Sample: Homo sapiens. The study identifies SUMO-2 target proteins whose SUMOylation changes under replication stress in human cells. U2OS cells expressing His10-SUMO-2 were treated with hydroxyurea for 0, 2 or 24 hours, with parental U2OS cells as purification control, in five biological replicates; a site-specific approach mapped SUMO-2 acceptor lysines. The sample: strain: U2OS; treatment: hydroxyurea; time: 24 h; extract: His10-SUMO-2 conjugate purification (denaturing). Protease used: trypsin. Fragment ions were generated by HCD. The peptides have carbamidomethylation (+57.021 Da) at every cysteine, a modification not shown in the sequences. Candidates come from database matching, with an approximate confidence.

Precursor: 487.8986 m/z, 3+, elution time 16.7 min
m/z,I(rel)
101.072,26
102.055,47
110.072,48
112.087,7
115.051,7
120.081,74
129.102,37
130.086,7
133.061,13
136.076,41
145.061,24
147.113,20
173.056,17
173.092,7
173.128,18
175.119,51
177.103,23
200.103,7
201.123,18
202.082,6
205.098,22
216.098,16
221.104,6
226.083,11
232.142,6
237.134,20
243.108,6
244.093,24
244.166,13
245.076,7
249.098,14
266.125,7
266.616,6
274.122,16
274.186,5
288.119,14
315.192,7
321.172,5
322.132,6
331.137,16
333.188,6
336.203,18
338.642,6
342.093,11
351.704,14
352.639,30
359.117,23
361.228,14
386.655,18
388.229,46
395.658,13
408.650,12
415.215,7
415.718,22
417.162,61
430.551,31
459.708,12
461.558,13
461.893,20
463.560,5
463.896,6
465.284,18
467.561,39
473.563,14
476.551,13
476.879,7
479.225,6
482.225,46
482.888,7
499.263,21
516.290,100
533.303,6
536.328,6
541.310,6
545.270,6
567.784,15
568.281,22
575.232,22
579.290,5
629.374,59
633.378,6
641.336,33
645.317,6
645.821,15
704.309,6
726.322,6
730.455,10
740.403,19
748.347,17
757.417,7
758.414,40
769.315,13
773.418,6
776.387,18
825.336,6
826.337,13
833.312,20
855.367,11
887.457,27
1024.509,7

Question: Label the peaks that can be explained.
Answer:
m/z 516.290: y4
m/z 417.162: b6++
m/z 629.374: y5
m/z 175.119: y1
m/z 110.072: immonium H
m/z 102.055: immonium E
m/z 482.225: prec-NH3+++
m/z 388.229: y3
m/z 758.414: y6
m/z 430.551: y10+++
m/z 352.639: b5++
m/z 887.457: y7
m/z 101.072: immonium Q
m/z 145.061: a1
m/z 575.232: b4
m/z 568.281: y9-NH3++
m/z 499.263: y4-NH3
m/z 833.312: b6
m/z 740.403: y6-H2O
m/z 173.056: b1
m/z 567.784: y9-H2O++
m/z 288.119: b4++
m/z 408.650: b6-NH3++
m/z 112.087: immonium R-NH3
m/z 1024.509: y8
m/z 315.192: y5++
m/z 645.317: y10++
m/z 274.186: y2

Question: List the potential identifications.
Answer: (carb)-EHQHEEIQNVR
Probability correct: 99%